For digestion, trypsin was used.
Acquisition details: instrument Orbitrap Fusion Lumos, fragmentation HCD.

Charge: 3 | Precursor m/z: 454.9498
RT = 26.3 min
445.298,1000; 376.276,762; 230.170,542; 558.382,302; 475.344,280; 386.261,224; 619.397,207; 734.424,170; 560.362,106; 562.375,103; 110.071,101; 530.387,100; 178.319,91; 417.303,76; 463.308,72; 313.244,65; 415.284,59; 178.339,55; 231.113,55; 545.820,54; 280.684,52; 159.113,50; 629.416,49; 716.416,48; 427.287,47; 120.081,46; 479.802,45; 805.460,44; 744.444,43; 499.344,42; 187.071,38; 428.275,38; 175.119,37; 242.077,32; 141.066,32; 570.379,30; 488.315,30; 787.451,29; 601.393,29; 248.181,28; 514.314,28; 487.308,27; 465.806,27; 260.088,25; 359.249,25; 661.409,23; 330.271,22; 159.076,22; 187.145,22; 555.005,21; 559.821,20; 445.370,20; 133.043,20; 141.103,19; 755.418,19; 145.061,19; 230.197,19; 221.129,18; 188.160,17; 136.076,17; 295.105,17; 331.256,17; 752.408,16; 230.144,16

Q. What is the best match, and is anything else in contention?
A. SK[TMT6plex]IADGSVK[TMT6plex], probability 99%

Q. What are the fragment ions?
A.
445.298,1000 b2; 376.276,762 y1; 230.170,542 tag ion; 558.382,302 b3; 475.344,280 y2; 386.261,224 none; 619.397,207 y4; 734.424,170 y5; 560.362,106 none; 562.375,103 y3; 110.071,101 none; 530.387,100 a3; 178.319,91 none; 417.303,76 a2; 463.308,72 none; 313.244,65 none; 415.284,59 none; 178.339,55 none; 231.113,55 none; 545.820,54 none; 280.684,52 none; 159.113,50 none; 629.416,49 b4; 716.416,48 y5-H2O; 427.287,47 b2-H2O; 120.081,46 none; 479.802,45 none; 805.460,44 y6; 744.444,43 b5; 499.344,42 none; 187.071,38 internal-AD; 428.275,38 b2-NH3; 175.119,37 none; 242.077,32 internal-DGS-H2O; 141.066,32 none; 570.379,30 none; 488.315,30 none; 787.451,29 y6-H2O; 601.393,29 none; 248.181,28 none; 514.314,28 none; 487.308,27 none; 465.806,27 none; 260.088,25 internal-DGS; 359.249,25 y1-NH3; 661.409,23 none; 330.271,22 none; 159.076,22 internal-AD-CO; 187.145,22 none; 555.005,21 none; 559.821,20 none; 445.370,20 none; 133.043,20 none; 141.103,19 none; 755.418,19 none; 145.061,19 internal-GS; 230.197,19 none; 221.129,18 none; 188.160,17 none; 136.076,17 none; 295.105,17 none; 331.256,17 none; 752.408,16 none; 230.144,16 none

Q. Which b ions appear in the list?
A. b2, b3, b4 and b5.